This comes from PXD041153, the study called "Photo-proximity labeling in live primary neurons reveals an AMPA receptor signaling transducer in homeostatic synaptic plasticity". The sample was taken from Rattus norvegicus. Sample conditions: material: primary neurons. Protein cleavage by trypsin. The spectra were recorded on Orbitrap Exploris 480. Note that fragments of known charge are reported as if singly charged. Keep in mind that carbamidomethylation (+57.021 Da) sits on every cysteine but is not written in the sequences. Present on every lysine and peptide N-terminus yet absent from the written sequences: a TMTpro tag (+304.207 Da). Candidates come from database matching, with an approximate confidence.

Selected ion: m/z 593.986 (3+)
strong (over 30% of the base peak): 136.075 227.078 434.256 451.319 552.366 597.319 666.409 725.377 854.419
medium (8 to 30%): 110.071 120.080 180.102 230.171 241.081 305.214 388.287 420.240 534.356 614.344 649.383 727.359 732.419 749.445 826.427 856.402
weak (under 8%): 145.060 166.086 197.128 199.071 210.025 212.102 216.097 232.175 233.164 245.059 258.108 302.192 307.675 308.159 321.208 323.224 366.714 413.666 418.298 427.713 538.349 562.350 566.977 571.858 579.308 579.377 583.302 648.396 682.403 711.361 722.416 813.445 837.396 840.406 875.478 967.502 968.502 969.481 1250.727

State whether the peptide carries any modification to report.
Yes (oxidation on M6).

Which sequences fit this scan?
EYQELM(ox)NTK
Certainty: 99%
Also possible: none found

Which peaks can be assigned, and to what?
136.075 is immonium Y, 216.097 is internal-NT, 258.108 is internal-QE, 305.214 is cleaved tag, 434.256 is b1+, 451.319 is y1+, 534.356 is y2-H2O+, 552.366 is y2+, 579.308 is b2-H2O+, 597.319 is b2+, 648.396 is y3-H2O+, 649.383 is y3-NH3+, 666.409 is y3+, 725.377 is b3+, 749.445 is y4-CH4SO+, 813.445 is y4+, 826.427 is a4+, 837.396 is b4-NH3+, 854.419 is b4+, 967.502 is b5+, 968.502 is b5+ isotope

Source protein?
Keratin, type II cytoskeletal 5 (Krt5, Q6P6Q2), residues 448 to 456 (not unique: other genes encoding it, 1).

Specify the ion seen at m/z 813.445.
m/z 813.445 corresponds to y4+, i.e. the last 4 residues (MNTK), charge 1+.

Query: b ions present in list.
b1, b2, b3, b4 and b5.

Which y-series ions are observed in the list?
y1, y2, y3 and y4.